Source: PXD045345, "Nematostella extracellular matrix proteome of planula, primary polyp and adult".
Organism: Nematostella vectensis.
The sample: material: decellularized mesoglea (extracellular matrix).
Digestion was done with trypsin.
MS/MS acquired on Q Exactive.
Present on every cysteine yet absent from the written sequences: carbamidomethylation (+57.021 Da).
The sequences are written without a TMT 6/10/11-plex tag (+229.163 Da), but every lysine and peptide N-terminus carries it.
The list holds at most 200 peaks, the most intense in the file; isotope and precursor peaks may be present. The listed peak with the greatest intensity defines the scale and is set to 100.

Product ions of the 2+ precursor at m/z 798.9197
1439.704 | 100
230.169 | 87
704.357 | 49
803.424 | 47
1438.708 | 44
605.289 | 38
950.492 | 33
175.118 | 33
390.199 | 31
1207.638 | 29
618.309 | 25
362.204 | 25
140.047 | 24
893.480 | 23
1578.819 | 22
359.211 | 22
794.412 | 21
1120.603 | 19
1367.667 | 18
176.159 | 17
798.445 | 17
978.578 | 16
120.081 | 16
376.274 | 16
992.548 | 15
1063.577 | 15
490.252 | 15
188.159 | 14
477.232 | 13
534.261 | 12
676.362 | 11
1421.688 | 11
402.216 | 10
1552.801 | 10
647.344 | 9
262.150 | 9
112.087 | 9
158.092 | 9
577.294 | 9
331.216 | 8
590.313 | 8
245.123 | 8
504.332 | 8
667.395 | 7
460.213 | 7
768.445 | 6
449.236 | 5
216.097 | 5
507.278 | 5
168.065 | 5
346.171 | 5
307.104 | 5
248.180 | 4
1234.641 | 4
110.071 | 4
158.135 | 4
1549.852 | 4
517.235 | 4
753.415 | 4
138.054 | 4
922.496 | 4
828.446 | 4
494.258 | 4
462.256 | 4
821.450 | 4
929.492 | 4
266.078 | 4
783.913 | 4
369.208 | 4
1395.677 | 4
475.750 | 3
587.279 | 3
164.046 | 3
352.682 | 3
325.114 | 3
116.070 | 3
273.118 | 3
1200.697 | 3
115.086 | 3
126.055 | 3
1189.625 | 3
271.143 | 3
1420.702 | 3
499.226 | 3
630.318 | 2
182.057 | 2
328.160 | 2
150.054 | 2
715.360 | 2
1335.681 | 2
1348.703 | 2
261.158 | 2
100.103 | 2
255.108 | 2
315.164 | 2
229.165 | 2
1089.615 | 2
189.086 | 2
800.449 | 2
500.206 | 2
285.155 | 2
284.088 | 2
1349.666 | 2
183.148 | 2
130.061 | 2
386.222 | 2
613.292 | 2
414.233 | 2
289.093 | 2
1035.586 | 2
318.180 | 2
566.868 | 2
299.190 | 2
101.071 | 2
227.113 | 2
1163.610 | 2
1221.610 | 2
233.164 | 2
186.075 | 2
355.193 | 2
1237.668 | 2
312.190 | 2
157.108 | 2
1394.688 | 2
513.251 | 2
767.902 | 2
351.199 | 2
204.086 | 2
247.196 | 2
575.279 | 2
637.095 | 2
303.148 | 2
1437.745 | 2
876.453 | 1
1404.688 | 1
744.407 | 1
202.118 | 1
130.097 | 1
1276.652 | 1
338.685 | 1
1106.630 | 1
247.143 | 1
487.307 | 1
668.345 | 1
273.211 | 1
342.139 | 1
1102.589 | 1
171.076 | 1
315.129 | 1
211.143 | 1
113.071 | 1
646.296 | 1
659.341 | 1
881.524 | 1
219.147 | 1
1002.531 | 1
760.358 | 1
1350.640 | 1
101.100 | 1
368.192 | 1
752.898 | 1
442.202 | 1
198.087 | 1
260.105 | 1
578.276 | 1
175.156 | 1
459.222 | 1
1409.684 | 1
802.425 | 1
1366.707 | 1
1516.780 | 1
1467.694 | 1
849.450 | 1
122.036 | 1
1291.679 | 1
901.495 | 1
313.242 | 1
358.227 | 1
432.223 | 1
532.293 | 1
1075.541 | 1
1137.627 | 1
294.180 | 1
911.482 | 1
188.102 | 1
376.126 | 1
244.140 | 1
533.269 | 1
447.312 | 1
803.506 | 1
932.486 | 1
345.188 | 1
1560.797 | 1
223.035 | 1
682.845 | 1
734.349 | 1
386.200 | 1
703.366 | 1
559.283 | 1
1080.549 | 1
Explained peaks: intact tag (230.169), b4 (704.357), b5 (803.424), b3 (605.289), b6 (950.492), y1 (175.118), b1 (390.199), y11 (1207.638), a1 (362.204), y8 (893.480), y7 (794.412), b8 (1120.603), imm(F) (120.081), y9 (992.548), b7 (1063.577), b2 (477.232), y5 (534.261), a4 (676.362), y6 (647.344), y2 (262.150), imm(R-NH3) (112.087), y1-NH3 (158.092), a3 (577.294), y2-NH3 (245.123), y4-NH3 (460.213), a2 (449.236), internal SQ (216.097), y3-NH3 (346.171), b9 (1234.641), y5-NH3 (517.235), a6 (922.496), b3-H2O (587.279), internal GNT (273.118), y11-H2O (1189.625), y6-NH3 (630.318), b10 (1335.681), internal FL (261.158), internal GNT-H2O (255.108), internal SQV (315.164), internal TS (189.086), internal LGN (285.155), internal SQVV (414.233), a7 (1035.586), internal FLG (318.180), imm(Q) (101.071), internal FL-CO (233.164), y1-H2O (157.108), y8-NH3 (876.453), internal VF (247.143), b8-H2O (1102.589), internal TS-H2O (171.076), internal VF-CO (219.147), internal SQ-H2O (198.087), b2-H2O (459.222), internal FLGN (432.223), internal SQ-CO (188.102), y2-H2O (244.140), b6-H2O (932.486), y3-H2O (345.188), internal LGNT (386.200)
Candidate: CSQVVFLGNTSR
Conf.: 0.99
Mass error: -2.8 ppm
Matched intensity: 50%
Species: Nematostella vectensis
Precursor neutral mass: 1595.825 Da
Order not shown by the fragments: none